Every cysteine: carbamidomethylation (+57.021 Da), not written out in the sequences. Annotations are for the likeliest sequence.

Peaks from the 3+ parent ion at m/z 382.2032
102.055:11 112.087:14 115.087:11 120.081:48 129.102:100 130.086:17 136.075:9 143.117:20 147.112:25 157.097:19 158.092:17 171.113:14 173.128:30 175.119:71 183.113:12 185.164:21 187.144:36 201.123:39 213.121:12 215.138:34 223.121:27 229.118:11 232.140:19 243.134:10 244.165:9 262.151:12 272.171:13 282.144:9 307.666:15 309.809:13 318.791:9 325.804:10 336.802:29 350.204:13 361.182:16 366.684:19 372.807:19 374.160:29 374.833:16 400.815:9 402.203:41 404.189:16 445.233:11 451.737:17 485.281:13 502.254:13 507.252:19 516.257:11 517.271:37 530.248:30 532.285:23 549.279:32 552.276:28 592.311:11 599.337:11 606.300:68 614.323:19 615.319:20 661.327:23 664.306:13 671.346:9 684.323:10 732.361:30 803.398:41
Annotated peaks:
175.119,y1
404.189,y3
532.285,y4
661.327,y5
732.361,y6
366.684,y6^2+
803.398,y7
402.203,y7^2+
451.737,y8^2+
516.257,y9^2+
243.134,b2
158.092,y1-17
507.252,y9-18^2+
215.138,a2
102.055,E immonium
112.087,R-17 immonium
Rank 1: IEVAAEKNDR
Probability correct: 0.99
Modifications: none
Formula: C47H81N15O18
Matched intensity: 28%
Bonds covered: 8 of 9
Observed mass: 1143.588 Da
Stretches of unproven order: N8-D9

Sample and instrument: Digestion of the proteins employed trypsin. Recorded on Q Exactive HF.